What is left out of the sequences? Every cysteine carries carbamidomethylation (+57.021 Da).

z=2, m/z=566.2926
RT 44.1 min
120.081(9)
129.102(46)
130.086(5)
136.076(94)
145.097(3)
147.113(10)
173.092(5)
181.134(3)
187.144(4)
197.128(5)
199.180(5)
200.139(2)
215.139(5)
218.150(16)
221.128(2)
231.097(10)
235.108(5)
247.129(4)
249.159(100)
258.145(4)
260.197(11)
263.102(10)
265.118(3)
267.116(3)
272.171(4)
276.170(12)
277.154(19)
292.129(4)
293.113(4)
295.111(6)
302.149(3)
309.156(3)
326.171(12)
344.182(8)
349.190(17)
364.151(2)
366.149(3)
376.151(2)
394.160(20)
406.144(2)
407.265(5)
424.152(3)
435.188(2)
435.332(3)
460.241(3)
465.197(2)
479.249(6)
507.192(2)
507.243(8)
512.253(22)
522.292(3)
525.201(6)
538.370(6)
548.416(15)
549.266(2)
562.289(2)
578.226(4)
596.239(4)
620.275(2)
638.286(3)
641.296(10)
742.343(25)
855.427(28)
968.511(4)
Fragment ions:
* 249.159 = a(2)
* 136.076 = Y immonium
* 129.102 = y(1)-18
* 855.427 = y(7)
* 742.343 = y(6)
* 512.253 = y(4)
* 394.160 = int TEY
* 277.154 = b(2)
* 349.190 = y(3)
* 218.150 = y(2)
* 326.171 = int ITE-18
* 147.113 = y(1)
* 231.097 = int TE
* 641.296 = y(5)
* 507.243 = int ITEY
* 344.182 = int ITE
* 295.111 = int YM
* 525.201 = int TEYM
* 197.128 = int IT-18
* 215.139 = int IT
* 130.086 = y(1)-17
* 187.144 = int IT-28
* 293.113 = int EY
* 968.511 = y(8)
* 424.152 = int EYM
* 267.116 = int YM-28
* 366.149 = int YMA
* 265.118 = int EY-28
* 376.151 = int TEY-18
* 406.144 = int EYM-18
* 200.139 = y(2)-18
Rank 1: YIITEYMAK
How sure: 99%
Mods: none; Monoisotopic mass: 1130.5682 Da; Mass error: +2.2 ppm; Neutral mass: 1130.571 Da; Order not fixed by the main ion series: none

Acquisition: Organism of origin: Homo sapiens. The data were collected using HCD fragmentation.